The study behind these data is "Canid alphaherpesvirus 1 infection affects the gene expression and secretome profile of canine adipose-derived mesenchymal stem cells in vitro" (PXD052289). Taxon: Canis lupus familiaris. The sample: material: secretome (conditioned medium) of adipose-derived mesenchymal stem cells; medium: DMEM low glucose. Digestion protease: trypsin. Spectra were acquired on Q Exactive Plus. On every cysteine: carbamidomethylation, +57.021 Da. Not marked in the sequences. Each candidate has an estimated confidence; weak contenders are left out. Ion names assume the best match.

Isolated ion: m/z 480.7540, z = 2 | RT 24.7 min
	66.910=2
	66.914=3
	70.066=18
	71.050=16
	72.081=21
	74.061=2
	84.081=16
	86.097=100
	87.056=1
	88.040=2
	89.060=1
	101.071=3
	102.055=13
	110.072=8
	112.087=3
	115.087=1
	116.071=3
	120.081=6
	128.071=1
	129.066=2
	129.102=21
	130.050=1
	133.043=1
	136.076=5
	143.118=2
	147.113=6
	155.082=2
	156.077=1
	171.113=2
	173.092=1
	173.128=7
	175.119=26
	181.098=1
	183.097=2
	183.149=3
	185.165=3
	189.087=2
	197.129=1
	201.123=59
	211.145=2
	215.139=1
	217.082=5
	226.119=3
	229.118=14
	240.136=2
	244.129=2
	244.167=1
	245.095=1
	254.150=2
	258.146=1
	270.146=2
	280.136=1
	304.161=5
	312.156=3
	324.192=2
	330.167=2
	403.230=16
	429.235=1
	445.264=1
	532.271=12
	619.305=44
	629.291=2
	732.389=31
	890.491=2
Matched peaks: 175.119 = y1, 304.161 = y2, 403.230 = y3, 532.271 = y4, 619.305 = y5, 732.389 = y6, 229.118 = b2, 429.235 = b4, 324.192 = b3-H2O, 102.055 = a1, 201.123 = a2, 189.087 = int(SE-CO), 217.082 = int(SE), 312.156 = int(LSE-H2O), 330.167 = int(LSE), 72.081 = imm. V, 86.097 = imm. L/I, 112.087 = imm. R-NH3
Candidate sequences:
  EVLSEVER: 0.99
Modified residues: none
Matched intensity: 68%
Cleavages seen: 6 of 7
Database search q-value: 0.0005
Measured neutral mass: 959.493 Da
Stretches of unproven order: E1-V2